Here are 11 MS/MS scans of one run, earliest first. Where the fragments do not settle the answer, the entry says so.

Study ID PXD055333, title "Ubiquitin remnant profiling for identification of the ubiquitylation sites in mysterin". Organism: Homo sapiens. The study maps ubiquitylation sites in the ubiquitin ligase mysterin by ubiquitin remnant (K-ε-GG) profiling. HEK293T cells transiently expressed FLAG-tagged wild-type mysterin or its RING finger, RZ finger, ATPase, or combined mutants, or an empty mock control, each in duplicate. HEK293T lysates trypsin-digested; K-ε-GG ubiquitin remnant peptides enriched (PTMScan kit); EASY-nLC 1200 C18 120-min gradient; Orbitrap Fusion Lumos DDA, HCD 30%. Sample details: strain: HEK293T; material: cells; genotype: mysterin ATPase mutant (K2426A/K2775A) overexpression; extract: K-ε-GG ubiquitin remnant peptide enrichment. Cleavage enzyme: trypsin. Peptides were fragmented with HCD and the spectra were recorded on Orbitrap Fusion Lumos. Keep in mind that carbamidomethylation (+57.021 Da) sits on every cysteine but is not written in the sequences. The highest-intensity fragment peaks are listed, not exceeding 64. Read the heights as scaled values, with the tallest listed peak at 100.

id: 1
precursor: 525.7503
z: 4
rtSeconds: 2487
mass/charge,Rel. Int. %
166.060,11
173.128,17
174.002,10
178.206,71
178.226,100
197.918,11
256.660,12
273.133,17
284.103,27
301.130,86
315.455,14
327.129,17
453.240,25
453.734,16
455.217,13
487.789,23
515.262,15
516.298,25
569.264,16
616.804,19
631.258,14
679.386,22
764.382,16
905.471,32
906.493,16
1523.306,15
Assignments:
b2: 301.130
y8: 905.471
y8^2: 453.240
y6: 679.386
a2: 273.133
NPD internal: 327.129
PDK(gg)N internal: 569.264
Call: YHPDK(gg)NPDNPEAADKFK, 60%

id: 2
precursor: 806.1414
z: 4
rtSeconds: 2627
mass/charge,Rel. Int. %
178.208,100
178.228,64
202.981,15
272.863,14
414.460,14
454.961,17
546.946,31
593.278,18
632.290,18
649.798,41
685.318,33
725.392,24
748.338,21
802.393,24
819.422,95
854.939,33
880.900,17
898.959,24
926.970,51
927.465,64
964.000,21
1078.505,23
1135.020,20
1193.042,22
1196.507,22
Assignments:
y14^2: 819.422
y17^2 iso1: 927.465
y17^2: 926.970
b11^2: 649.798
y15^2: 854.939
b12^2: 685.318
b6: 725.392
b14-18^2: 748.338
y21^2: 1135.020
y11^2: 593.278
Call: RKPEDVLDDDDAGSAPLK(gg)SSGQHQNDKGK, 35%; or RKPEDVLDDDDAGSAPLKSSGQHQNDKGK(gg), 25%; or RKPEDVLDDDDAGSAPLKSSGQHQNDK(gg)GK, 25%
The doubt is over which residue is modified.

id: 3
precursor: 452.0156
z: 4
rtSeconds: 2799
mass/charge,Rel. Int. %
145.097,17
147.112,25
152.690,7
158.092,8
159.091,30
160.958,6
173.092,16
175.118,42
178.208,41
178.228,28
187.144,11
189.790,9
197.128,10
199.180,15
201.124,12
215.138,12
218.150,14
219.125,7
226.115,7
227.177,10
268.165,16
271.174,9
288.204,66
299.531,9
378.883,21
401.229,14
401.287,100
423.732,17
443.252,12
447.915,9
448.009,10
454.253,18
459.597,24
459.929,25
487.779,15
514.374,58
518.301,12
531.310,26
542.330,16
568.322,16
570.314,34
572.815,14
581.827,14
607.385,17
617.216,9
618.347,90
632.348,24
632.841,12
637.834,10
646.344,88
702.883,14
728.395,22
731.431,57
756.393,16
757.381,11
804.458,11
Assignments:
y3: 401.287
b10^2: 646.344
y2: 288.204
y4: 514.374
y1: 175.118
b6^2: 423.732
b7^2: 487.779
b9-18^2: 572.815
b9^2: 581.827
b11^2: 702.883
a2: 215.138
b10-17^2: 637.834
y2-17: 271.174
y1-17: 158.092
Call: EIRRYQKSTELLIR, 99%

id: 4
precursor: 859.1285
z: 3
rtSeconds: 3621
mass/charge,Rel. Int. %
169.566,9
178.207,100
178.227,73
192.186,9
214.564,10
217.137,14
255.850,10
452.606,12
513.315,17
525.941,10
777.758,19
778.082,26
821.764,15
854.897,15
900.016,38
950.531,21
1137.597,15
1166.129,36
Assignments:
y14^2: 900.016
y19^2: 1166.129
y15^2: 950.531
y19^3: 777.758
y4: 513.315
a2: 217.137
Call: IMGPNYTPGKK(gg)EDLYLKPIQR, 35%; or IMGPNYTPGK(gg)KEDLYLKPIQR, 35%; or IMGPNYTPGKKEDLYLK(gg)PIQR, 15%
The doubt is over which residue is modified.

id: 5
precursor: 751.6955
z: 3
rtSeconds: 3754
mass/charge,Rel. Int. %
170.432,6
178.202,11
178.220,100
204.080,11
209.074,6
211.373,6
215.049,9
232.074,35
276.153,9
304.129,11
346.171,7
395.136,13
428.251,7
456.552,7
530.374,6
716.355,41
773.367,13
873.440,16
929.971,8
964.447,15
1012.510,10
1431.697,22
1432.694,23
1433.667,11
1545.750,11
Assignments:
y11^2: 716.355
b2: 232.074
y11 iso1: 1432.694
y11: 1431.697
y14^2: 873.440
y8: 964.447
b3: 395.136
y12^2: 773.367
y12: 1545.750
a2: 204.080
y2: 276.153
y15^2: 929.971
LSIN internal: 428.251
Call: ACYLSINPQK(gg)DETLETEK, 90%

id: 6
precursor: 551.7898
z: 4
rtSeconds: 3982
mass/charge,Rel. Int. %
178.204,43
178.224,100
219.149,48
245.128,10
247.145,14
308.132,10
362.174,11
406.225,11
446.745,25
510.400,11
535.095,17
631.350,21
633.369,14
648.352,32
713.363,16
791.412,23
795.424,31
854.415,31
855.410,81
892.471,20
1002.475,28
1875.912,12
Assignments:
y6: 648.352
y7: 795.424
y8^2: 446.745
b7: 892.471
y4: 406.225
Call: QAHELAK(gg)SYGIPFIETSAK, 90%

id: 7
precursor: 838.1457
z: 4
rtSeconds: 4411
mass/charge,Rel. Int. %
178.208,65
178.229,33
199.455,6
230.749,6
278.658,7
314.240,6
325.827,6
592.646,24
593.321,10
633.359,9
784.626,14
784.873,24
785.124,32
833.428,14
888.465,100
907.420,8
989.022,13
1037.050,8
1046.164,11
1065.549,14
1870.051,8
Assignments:
y13^2: 888.465
y26^4 iso2: 785.124
y26^4 iso1: 784.873
y13^3: 592.646
y17^2: 1065.549
y26^4: 784.626
y16^2: 1037.050
Call: VDPSLM(ox)EDSDDGPSLPTK(gg)QNEEFRPFIR, 60%

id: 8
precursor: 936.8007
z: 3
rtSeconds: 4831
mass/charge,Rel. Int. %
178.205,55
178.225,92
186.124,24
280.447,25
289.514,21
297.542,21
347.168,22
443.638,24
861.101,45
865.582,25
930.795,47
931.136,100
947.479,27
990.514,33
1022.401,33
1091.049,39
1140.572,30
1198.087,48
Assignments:
parent-17^3: 931.136
y19^2: 1198.087
parent-18^3: 930.795
y17^2: 1091.049
y18^2: 1140.572
y8: 947.479
GK internal: 186.124
Call: EVGKDVSDEK(gg)LRDYIWNTLNSGR, 60%

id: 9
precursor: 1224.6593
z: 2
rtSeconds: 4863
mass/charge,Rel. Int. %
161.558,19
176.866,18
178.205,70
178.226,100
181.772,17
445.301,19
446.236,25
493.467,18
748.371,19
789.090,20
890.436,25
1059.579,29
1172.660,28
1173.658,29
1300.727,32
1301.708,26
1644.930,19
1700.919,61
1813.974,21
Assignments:
y15: 1700.919
y12: 1300.727
y10: 1059.579
y11 iso1: 1173.658
y11: 1172.660
y4: 446.236
Call: GIFTSEIGTK(gg)QITQSALLAEAR, 60%

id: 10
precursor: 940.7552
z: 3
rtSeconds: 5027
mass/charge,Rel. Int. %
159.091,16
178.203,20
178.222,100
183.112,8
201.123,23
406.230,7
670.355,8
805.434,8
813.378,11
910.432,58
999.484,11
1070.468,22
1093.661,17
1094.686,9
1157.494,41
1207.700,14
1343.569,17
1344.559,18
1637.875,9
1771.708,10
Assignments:
y8: 910.432
y10: 1157.494
a2: 201.123
y9: 1070.468
y11: 1343.569
imm(W): 159.091
y7: 813.378
y4: 406.230
Call: EVSYGEGK(gg)ALAEEWSCPFMETSAK, 90%

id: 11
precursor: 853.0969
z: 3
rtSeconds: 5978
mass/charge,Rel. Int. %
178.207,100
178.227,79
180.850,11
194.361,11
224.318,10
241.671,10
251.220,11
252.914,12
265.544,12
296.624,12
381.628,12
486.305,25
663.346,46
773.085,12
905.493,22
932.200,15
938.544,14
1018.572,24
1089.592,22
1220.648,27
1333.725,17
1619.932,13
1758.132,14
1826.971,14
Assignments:
y5: 663.346
y9: 1220.648
y7: 1018.572
y6: 905.493
y8: 1089.592
y10: 1333.725
Call: QTLFEDSFQQIMALK(gg)PYDLR, 90%